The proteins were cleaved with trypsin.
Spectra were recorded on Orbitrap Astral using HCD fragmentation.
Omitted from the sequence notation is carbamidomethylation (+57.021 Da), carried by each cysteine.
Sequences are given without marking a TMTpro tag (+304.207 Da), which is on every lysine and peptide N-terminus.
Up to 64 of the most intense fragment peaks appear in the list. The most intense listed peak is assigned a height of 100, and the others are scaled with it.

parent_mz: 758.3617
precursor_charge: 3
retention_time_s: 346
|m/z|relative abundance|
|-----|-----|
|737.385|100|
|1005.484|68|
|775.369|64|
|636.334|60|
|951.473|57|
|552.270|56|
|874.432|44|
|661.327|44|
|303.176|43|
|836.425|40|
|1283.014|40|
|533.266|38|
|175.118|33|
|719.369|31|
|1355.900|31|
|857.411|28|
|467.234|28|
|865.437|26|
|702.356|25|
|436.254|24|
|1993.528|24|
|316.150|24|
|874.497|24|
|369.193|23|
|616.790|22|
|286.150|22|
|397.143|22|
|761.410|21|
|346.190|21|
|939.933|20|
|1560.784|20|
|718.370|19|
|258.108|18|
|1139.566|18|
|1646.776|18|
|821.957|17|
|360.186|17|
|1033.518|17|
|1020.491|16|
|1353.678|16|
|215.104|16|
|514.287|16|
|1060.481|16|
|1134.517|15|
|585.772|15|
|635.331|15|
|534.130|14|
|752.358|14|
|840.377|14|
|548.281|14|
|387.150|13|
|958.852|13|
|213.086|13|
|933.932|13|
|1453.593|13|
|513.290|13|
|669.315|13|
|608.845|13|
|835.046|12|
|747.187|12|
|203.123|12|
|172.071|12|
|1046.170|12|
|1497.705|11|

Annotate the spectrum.
175.118 is y1+ +R | 303.176 is y2+ +Q | 533.266 is y4+ +TE | 661.327 is y6+ +GA | 775.369 is y7+ +N | 874.432 is y8+ +V | 1005.484 is y9+ +M | 1134.517 is y10+ +E | 436.254 is b1+ +M | 636.334 is b3+ +AE | 737.385 is b4+ +T | 951.473 is b6+ +VD | 1139.566 is b8+ +TS | 286.150 is y2-NH3+ | 857.411 is y8-NH3+ | 719.369 is b4-H2O+ | 752.358 is p-H2O+++ | 172.071 is internal NG | 215.104 is internal VD | 258.108 is internal EQ | 316.150 is internal TVD

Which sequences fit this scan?
1) MAETVDTSEMVNGATEQR: 99%

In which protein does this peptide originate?
Spectrin beta chain, non-erythrocytic 1 (SPTBN1, Q01082), residues 2141 to 2158.